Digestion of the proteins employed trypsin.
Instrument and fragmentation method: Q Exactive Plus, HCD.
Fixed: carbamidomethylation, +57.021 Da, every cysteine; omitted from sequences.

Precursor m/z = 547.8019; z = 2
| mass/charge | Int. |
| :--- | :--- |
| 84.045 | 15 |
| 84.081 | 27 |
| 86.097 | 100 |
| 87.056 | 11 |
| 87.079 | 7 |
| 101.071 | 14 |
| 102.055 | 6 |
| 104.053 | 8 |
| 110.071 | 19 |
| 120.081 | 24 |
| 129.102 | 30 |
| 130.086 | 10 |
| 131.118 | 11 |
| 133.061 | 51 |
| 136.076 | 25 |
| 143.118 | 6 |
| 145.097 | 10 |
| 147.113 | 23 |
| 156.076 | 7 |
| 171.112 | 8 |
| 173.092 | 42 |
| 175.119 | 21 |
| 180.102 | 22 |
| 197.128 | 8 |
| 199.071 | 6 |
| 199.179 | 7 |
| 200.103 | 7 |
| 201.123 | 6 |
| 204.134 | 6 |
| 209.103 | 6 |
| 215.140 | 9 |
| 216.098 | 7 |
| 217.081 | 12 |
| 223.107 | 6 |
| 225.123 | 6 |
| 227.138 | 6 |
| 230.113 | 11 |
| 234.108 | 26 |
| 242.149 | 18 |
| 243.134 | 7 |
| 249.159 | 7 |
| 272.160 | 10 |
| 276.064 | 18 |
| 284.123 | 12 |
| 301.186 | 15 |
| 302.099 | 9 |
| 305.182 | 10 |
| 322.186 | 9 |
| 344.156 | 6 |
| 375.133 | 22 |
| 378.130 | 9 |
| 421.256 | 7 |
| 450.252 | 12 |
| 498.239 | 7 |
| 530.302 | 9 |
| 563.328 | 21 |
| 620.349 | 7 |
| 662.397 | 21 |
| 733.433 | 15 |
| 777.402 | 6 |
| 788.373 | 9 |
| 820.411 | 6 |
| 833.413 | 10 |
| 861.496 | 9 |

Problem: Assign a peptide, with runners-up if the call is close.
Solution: LQAHLVAQTN
Reliability: 99%

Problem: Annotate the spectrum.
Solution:
133.061  y1
234.108  y2
242.149  b2
563.328  b5
662.397  b6
733.433  b7
861.496  b8
216.098  y2-H2O
217.081  y2-NH3
344.156  y3-H2O
225.123  b2-NH3
322.186  internal-AHL
421.256  internal-AHLV
84.045  imm. Q-NH3
86.097  imm. L/I
87.056  imm. N
101.071  imm. Q
110.071  imm. H

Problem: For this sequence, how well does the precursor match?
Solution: Theoretical m/z = 547.8013, thus error = +1.1 ppm.